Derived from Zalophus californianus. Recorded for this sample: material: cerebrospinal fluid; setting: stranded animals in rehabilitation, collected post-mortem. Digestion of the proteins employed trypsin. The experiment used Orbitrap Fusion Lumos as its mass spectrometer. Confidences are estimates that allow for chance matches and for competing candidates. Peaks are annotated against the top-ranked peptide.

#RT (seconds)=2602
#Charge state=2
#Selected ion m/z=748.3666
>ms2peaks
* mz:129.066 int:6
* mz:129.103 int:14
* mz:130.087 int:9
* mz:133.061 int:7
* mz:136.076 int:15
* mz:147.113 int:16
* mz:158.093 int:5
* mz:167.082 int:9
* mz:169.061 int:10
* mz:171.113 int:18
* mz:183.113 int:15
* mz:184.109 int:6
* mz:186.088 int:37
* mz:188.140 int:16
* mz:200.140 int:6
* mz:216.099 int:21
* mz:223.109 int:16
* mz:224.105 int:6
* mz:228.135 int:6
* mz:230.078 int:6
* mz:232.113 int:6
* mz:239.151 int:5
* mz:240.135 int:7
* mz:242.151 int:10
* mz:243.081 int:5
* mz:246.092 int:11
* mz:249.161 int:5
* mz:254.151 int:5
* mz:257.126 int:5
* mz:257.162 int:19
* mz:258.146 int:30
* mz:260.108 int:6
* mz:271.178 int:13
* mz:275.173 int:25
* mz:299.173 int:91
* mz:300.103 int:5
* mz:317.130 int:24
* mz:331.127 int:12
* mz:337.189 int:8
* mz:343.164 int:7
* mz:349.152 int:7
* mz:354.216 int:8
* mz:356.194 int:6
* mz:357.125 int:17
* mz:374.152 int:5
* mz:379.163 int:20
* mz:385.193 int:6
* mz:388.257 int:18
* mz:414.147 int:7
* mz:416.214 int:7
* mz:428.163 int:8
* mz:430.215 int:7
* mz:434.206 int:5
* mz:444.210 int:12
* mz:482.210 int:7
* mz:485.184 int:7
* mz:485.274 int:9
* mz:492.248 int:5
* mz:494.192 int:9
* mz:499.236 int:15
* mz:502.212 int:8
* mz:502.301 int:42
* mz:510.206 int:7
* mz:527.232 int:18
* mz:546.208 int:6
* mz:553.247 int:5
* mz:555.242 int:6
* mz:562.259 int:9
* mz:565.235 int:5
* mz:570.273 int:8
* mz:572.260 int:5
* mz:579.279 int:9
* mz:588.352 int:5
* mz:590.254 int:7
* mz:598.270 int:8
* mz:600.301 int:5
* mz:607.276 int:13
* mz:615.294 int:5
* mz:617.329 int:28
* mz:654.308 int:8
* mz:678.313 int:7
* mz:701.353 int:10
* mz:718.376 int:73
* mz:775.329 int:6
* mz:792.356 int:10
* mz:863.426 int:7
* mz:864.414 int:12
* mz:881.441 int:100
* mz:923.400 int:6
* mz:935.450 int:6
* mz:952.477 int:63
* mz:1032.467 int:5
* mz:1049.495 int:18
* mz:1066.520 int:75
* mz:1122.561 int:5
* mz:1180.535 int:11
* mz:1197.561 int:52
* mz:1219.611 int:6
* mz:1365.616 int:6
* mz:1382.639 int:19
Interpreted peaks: 129.103 is y1-H2O, 130.087 is y1-NH3, 136.076 is Y immonium, 147.113 is y1, 158.093 is int(GQ-CO), 171.113 is b2, 186.088 is int(GQ), 200.140 is int(NL-CO), 228.135 is int(NL), 230.078 is int(DN), 232.113 is int(QM-CO), 242.151 is int(LQ), 246.092 is int(MN), 257.162 is y2-H2O, 258.146 is y2-NH3, 260.108 is int(QM), 271.178 is a3, 275.173 is y2, 299.173 is b3, 317.130 is int(GQM), 331.127 is int(TDN), 343.164 is int(DNL), 349.152 is int(NAY), 356.194 is int(NLQ), 374.152 is int(QMN), 388.257 is y3, 430.215 is b4, 444.210 is int(TDNL), 485.274 is y4-NH3, 494.192 is int(YTDN), 502.301 is y4, 527.232 is b5-NH3, 598.270 is b6-NH3, 600.301 is y5-NH3, 615.294 is b6, 617.329 is y5, 654.308 is y11-H2O++, 701.353 is y6-NH3, 718.376 is y6, 863.426 is y7-H2O, 864.414 is y7-NH3, 881.441 is y7, 935.450 is y8-NH3, 952.477 is y8, 1049.495 is y9-NH3, 1066.520 is y9, 1180.535 is y10-NH3, 1197.561 is y10, 1365.616 is y12-NH3, 1382.639 is y12
Proposed peptides: {"IGQMNAYTDNLQK": "99%"}
Mods: none
Molecular formula: C63H102N18O22S
Calculated mass: 1494.7137 Da
Precursor mass error: +3.3 ppm
Bonds covered: 12 of 12
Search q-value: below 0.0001
Protein: Apolipoprotein A-IV (APOA4, A0A6J2C0Z8)
Residues: 66-78
Taxon: Zalophus californianus
Precursor neutral mass: 1494.719 Da